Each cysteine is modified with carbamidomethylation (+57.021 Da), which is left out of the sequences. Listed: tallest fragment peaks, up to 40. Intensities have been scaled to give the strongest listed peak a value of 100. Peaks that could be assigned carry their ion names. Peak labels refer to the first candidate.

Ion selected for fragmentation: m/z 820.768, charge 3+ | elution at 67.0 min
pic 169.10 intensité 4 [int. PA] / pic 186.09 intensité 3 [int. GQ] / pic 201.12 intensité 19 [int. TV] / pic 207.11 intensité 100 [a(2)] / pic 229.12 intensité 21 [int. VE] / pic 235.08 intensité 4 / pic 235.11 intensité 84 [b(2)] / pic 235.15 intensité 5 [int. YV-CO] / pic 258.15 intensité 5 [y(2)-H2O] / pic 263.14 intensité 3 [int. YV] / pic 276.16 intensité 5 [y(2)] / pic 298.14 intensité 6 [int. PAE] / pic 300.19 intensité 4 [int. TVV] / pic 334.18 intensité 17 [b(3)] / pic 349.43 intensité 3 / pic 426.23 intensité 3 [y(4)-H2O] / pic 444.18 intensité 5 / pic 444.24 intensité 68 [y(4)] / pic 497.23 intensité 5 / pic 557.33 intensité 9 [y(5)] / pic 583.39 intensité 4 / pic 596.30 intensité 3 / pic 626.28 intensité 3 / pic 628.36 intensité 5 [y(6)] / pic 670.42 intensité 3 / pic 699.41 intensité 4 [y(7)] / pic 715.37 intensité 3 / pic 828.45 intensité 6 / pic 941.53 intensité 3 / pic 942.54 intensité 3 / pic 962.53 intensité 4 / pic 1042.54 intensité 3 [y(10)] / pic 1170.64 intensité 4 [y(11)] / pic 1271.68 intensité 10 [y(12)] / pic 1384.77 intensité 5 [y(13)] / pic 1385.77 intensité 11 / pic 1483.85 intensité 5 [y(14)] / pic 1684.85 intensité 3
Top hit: AYVEEGQTVVLTKDDLAALPAEK
Chance of being right: 99%
Elemental formula: C109H178N26O38
Intensity explained: 86%
Cleavages seen: 12 of 22
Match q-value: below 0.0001
Precursor neutral mass: 2459.282 Da

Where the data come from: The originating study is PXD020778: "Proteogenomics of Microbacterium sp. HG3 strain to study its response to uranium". Origin (species): Microbacterium sp. Sample details: strain: HG3. Proteins were subjected to digestion with trypsin. These spectra were measured on Q Exactive HF.